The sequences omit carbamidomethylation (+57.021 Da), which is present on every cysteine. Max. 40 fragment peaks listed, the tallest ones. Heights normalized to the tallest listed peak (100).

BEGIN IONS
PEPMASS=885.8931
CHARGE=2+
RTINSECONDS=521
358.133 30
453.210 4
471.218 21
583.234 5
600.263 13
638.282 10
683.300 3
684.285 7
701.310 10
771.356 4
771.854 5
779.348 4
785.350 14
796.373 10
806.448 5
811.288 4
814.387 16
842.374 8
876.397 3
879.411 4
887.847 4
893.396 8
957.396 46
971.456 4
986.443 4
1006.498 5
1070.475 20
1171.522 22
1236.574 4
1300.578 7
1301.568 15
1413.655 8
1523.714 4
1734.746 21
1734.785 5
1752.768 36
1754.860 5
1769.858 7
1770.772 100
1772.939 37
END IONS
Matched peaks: b3 358.13 | b4-H2O 453.21 | b4 471.22 | b5-NH3 583.23 | b5 600.26 | y5 638.28 | b6-H2O 683.30 | b6-NH3 684.29 | b6 701.31 | y13++ 771.36 | y13++ iso1 771.85 | y6 785.35 | b7-H2O 796.37 | b7 814.39 | y7 842.37 | y8-CH4SO 893.40 | y8 957.40 | b9 986.44 | y9 1070.48 | y10 1171.52 | y11-CH4SO 1236.57 | y11 1300.58 | y12 1413.66 | y13-H2O 1523.71 | precursor 1770.77
Plausible peptides:
#1 DNQIETLN[Deamidated]GFSQEM[Oxidation]K [99%]
Modifications: deamidation on N8 and oxidation on M14
Matched intensity: 71%
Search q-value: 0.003
Species: Mus musculus

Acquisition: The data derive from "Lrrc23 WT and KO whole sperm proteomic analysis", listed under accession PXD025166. Sample source (organism): Mus musculus. Conditions of this sample: material: sperm; genotype: wild type; extract: urea lysate, trypsin digest. The digesting enzyme was trypsin. Run on timsTOF Pro.